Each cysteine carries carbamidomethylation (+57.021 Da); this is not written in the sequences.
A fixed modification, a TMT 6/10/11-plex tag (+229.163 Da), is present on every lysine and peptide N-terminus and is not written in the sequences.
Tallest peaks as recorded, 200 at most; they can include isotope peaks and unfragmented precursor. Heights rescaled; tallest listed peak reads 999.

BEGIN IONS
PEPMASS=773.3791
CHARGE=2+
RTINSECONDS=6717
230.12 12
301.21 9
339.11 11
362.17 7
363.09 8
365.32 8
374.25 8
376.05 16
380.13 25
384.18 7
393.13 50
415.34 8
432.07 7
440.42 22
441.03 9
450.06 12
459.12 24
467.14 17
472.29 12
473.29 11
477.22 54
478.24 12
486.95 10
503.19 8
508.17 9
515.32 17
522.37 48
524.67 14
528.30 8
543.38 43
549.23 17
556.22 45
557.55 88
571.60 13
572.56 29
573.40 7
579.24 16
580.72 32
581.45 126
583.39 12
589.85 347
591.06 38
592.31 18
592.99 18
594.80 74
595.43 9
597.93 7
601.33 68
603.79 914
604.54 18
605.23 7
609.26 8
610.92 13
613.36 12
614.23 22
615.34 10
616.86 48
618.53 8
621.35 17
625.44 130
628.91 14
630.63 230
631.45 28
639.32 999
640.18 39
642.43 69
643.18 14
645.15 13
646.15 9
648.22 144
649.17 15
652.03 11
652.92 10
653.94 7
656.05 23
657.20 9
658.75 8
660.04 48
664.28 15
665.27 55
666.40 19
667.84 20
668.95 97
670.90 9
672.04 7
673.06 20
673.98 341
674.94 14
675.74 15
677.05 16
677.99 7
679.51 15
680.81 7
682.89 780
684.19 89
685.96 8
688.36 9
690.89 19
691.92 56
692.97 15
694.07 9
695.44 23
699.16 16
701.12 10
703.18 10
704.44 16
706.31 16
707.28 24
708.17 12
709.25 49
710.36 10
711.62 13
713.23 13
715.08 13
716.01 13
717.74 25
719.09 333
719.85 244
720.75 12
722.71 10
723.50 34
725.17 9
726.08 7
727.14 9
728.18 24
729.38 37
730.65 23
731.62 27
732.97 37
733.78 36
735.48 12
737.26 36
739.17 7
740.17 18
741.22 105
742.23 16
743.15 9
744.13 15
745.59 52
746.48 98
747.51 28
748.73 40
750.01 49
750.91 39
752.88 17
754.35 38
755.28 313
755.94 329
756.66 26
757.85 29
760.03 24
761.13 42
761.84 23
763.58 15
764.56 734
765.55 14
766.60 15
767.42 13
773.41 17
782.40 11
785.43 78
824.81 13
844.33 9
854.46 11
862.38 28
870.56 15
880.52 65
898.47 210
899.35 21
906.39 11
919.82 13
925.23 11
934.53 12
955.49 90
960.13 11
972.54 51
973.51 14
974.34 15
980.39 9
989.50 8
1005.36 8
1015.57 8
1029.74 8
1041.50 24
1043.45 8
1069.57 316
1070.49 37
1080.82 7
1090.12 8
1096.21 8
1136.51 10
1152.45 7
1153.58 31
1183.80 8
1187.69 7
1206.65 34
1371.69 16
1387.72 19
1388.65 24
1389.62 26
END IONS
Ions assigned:
393.13 → b1
459.12 → y4-18
477.22 → y4
478.24 → y4 13C
556.22 → b2
603.79 → b8^2
639.32 → b9^2
648.22 → y6
649.17 → y6 13C
682.89 → b10^2
684.19 → b3
764.56 → precursor-18^2
785.43 → b4
862.38 → y8
880.52 → b5-18
898.47 → b5
899.35 → b5 13C
955.49 → b6
972.54 → y9-18
973.51 → y9-18 13C
1041.50 → a7
1069.57 → b7
1070.49 → b7 13C
1153.58 → y10
1206.65 → b8
Likeliest peptide: YYQTIGNHASY, confident
PTMs: only the fixed ones
Monoisotopic mass: 1544.7462 Da
Error: -1.7 ppm
Cleavages seen: 10 of 10
Source protein: 26S proteasome non-ATPase regulatory subunit 13 (Psmd13, B0BN93)
Location: 162-172
Peptide ends: one end was not made by the enzyme

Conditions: Sample: Rattus norvegicus. Experimental condition: strain: Han Wistar (RjHan:WI); time: 12 weeks on diet; diet: CDAA and CSAA animals mixed in one TMT plex. enzyme=trypsin. Instrument: Orbitrap Fusion Lumos; fragmentation: CID. Fragments were measured at unit resolution, so match them within 0.5 m/z.